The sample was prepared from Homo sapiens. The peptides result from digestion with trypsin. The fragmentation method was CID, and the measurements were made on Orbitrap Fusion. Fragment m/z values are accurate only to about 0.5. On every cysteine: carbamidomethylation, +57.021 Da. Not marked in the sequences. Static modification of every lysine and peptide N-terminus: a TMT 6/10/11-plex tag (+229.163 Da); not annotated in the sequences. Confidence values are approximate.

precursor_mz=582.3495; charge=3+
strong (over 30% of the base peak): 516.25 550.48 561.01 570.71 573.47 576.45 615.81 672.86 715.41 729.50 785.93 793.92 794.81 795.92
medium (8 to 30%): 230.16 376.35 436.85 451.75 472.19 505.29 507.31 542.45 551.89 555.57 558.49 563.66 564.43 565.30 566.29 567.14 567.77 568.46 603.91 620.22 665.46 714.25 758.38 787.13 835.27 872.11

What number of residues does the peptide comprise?
Number of residues: 11.

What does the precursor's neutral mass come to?
Mass (neutral) 1744.027 Da, computed as (m/z − 1.00728) × 3.

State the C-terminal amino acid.
R, arginine.

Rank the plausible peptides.
#1 SVKEEAQNLIR, 99%

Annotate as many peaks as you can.
451.75 (b4^2+), 507.31 (b5-H2O^2+), 516.25 (b5^2+), 551.89 (b6^2+), 576.45 (precursor-H2O^3+), 615.81 (b7^2+), 665.46 (y9^2+), 672.86 (b8^2+), 714.25 (y6), 715.41 (y10^2+), 729.50 (b9^2+), 785.93 (b10^2+)

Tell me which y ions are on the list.
y6, y9 and y10.

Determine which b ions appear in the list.
b4, b5, b6, b7, b8, b9 and b10.

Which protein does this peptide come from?
ATP-dependent DNA helicase Q5 (RECQL5, O94762), residues 958 to 968.

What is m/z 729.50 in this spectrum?
That's b9^2+ at m/z 729.50, in other words the first 9 residues (SVKEEAQNL), charge 2+.